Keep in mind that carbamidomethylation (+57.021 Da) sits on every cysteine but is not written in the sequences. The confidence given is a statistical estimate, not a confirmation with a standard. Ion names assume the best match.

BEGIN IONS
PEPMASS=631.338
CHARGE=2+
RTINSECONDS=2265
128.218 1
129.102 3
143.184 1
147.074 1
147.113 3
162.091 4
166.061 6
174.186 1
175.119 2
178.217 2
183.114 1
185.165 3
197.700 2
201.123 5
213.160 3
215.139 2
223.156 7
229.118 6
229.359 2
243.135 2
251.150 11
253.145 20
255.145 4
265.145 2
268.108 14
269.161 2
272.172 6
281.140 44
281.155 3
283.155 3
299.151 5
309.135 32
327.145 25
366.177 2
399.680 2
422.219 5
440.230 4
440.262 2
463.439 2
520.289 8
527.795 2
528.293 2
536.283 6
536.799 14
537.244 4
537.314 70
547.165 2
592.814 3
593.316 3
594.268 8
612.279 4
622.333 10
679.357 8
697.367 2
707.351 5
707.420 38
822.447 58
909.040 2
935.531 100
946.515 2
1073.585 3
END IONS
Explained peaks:
175.119 y1 +R
272.172 y2 +P
440.262 y4 +PA
537.314 y5 +P
269.161 y5++
707.420 y7 +GI
822.447 y8 +D
935.531 y9 +L
536.799 y10++ +H
327.145 b2 +(ac)-FH
440.230 b3 +L
612.279 b5 +DG
255.145 y2-NH3
520.289 y5-NH3
527.795 y10-H2O++
309.135 b2-H2O
422.219 b3-H2O
537.244 b4-H2O
594.268 b5-H2O
707.351 b6-H2O
162.091 a1
299.151 a2
622.333 precursor-H2O++
201.123 int. LD-CO
223.156 int. HL-CO
229.118 int. LD
251.150 int. HL
366.177 int. HLD
528.293 y10-H2O++ 13C
Peptide call: (ac)-FHLDGIPPAPR
Est. probability: 90%
Runners-up: none in contention
Modified residues: acetylation on the N-terminus | Elemental formula: C59H88N16O15 | Theoretical neutral mass: 1260.6615 Da | Backbone bonds with an ion: 9 of 10 | Protein match: Chaperone protein DnaK (dnaK, A5FGL1) | Species: Flavobacterium johnsoniae | Neutral mass: 1260.661 Da | Order not fixed by the main ion series: P8-A9

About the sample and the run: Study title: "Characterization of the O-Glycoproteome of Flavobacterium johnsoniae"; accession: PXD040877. This one is from Flavobacterium johnsoniae UW101. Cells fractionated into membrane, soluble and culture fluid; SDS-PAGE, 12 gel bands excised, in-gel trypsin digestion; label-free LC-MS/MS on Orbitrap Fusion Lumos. Recorded for this sample: strain: UW101; extract: SDS-PAGE gel bands, trypsin digest. Protease used: trypsin. The measurements were made on Orbitrap Fusion Lumos.